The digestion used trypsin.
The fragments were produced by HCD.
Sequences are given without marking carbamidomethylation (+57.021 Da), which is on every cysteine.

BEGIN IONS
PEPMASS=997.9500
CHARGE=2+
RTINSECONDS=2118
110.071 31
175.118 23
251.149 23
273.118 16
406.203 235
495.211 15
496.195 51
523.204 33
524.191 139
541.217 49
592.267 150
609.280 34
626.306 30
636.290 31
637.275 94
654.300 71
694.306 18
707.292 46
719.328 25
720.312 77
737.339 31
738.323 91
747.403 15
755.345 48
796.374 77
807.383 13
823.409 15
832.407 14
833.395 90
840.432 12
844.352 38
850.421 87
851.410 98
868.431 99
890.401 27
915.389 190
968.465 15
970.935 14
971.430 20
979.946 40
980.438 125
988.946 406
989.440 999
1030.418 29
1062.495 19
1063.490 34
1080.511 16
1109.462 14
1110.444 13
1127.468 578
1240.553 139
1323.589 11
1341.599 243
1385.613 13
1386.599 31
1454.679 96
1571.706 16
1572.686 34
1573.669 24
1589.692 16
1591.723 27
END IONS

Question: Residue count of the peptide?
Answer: Number of residues: 19.

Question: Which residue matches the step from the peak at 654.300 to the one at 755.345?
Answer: The spacing of 101.045 matches threonine (T), whose residue mass is 101.048.

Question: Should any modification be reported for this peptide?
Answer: The answer is no.

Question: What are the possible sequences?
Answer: QSGMHLTLPDAHDADSGSR - 99%

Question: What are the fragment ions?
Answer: 110.07 = Imm-H, 175.12 = y1, 251.15 = internal HL, 273.12 = b3, 406.20 = y4, 523.20 = b5-H2O, 524.19 = b5-NH3, 541.22 = b5, 592.27 = y6, 626.31 = a6, 636.29 = b6-H2O, 637.28 = b6-NH3, 654.30 = b6, 707.29 = y7, 719.33 = y14-NH3++, 737.34 = b7-H2O, 738.32 = b7-NH3, 755.35 = b7, 796.37 = y15++, 840.43 = a8, 844.35 = y8, 850.42 = b8-H2O, 851.41 = b8-NH3, 868.43 = b8, 890.40 = y17++, 915.39 = y9, 988.95 = precursor-H2O++, 989.44 = precursor-NH3++, 1030.42 = y10, 1062.50 = b10-H2O, 1063.49 = b10-NH3, 1080.51 = b10, 1109.46 = y11-H2O, 1110.44 = y11-NH3, 1127.47 = y11, 1240.55 = y12, 1323.59 = y13-H2O, 1341.60 = y13, 1385.61 = b13-H2O, 1386.60 = b13-NH3, 1454.68 = y14, 1589.69 = b15

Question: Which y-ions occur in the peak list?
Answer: y1, y4, y6, y7, y8, y9, y10, y11, y12, y13, y14, y15 and y17.